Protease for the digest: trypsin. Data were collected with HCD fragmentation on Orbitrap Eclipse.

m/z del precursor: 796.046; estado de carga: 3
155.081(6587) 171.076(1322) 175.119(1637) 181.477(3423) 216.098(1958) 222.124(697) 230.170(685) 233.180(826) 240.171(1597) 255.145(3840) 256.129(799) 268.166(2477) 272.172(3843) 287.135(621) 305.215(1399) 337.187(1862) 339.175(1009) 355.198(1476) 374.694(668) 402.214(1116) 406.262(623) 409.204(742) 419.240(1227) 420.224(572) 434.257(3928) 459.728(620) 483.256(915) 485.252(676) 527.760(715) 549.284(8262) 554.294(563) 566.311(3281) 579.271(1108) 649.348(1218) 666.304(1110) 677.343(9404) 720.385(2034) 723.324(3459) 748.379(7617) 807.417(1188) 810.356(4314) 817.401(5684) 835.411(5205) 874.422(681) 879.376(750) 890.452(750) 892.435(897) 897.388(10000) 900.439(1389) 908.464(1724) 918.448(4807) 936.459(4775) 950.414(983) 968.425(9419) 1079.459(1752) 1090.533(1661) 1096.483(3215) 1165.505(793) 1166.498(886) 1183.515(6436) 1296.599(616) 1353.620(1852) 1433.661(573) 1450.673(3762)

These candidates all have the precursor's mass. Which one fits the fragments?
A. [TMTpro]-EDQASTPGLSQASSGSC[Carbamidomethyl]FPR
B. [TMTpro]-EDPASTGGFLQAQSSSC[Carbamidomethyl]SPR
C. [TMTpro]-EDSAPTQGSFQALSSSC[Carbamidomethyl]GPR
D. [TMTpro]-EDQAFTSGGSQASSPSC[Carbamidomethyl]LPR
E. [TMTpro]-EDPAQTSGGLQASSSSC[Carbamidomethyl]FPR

A; [TMTpro]-EDQASTPGLSQASSGSC[Carbamidomethyl]FPR. b and y ions matched to peaks: 21 for A, 4 for B, 7 for C, 6 for D and 10 for E.

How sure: high, 99%
Ions assigned:
897.388: y8
968.425: y9
677.343: b3
549.284: b2
748.379: b4
155.081: int. PG
1183.515: y11
817.401: b5-H2O
835.411: b5
918.448: b6-H2O
936.459: b6
810.356: y7
434.257: b1
272.172: y2
255.145: y2-NH3
1450.673: y14
723.324: y6
1096.483: y10
268.166: int. PGL
720.385: a4
216.098: int. SQ
1353.620: y13
1079.459: y10-NH3
908.464: a6
1090.533: b8
175.119: y1
355.198: int. PGLS
305.215: tag ion
419.240: y3
649.348: a3
807.417: a5
402.214: y3-NH3
666.304: y5
579.271: y4
950.414: y9-H2O
483.256: int. PGLSQ
1166.498: y11-NH3
256.129: int. TPG
1165.505: y11-H2O
879.376: y8-H2O
406.262: a1
287.135: int. QAS
1296.599: y12
554.294: int. PGLSQA